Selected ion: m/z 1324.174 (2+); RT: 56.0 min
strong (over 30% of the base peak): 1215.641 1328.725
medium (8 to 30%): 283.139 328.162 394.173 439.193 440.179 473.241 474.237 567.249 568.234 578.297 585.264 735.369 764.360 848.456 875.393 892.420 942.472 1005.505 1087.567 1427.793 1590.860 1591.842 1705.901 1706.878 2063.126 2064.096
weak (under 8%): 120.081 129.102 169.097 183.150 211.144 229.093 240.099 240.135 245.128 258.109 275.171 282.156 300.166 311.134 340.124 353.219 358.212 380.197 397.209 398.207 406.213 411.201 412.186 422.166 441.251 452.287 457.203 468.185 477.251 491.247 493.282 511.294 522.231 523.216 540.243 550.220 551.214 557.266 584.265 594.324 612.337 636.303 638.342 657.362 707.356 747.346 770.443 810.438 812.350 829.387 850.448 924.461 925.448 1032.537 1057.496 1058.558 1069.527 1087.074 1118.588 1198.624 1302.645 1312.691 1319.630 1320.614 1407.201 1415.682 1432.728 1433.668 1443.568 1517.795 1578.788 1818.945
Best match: GNGVEQPFIDYVLPLIQGETAMQK
Certainty: high, 99%
Runners-up: none found
Modifications: none
Intensity explained: 62%
Backbone bonds with an ion: 18 of 23
From protein: Pyrophosphate--fructose 6-phosphate 1-phosphotransferase (pfp, B2UM45)
Position in protein: 371-394
Ions assigned:
| m/z | ion |
|---|---|
| 120.081 | imm F |
| 129.102 | y1-H2O |
| 183.150 | int(LP-CO) |
| 211.144 | int(LP) |
| 229.093 | b3 |
| 240.099 | int(EQ-H2O) |
| 245.128 | int(PF) |
| 258.109 | int(EQ) |
| 275.171 | y2 |
| 300.166 | a4 |
| 311.134 | b4-NH3 |
| 328.162 | b4 |
| 358.212 | int(PFI) |
| 406.213 | y3 |
| 439.193 | b5-H2O |
| 440.179 | b5-NH3 |
| 452.287 | int(PLIQ) |
| 457.203 | b5 |
| 473.241 | int(PFID) |
| 477.251 | y4 |
| 491.247 | int(IDYV) |
| 557.266 | a6 |
| 567.249 | b6-H2O |
| 568.234 | b6-NH3 |
| 578.297 | y5 |
| 585.264 | b6 |
| 636.303 | int(PFIDY) |
| 735.369 | int(PFIDYV) |
| 764.360 | y7 |
| 829.387 | b8 |
| 875.393 | y8-NH3 |
| 892.420 | y8 |
| 924.461 | b9-H2O |
| 925.448 | b9-NH3 |
| 942.472 | b9 |
| 1005.505 | y9 |
| 1057.496 | b10 |
| 1087.074 | y19-H2O++ |
| 1087.567 | y19-NH3++ |
| 1118.588 | y10 |
| 1198.624 | y11-NH3 |
| 1215.641 | y11 |
| 1319.630 | b12 |
| 1328.725 | y12 |
| 1415.682 | b13-NH3 |
| 1427.793 | y13 |
| 1590.860 | y14 |

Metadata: The sample originates from Akkermansia muciniphila ATCC BAA-835. Recorded for this sample: strain: MucT (ATCC BAA-835); material: cells; medium: basal medium; treatment: vehicle control; time: 12 h. Digestion was done with trypsin. Measured on Orbitrap Exploris 480 (HCD).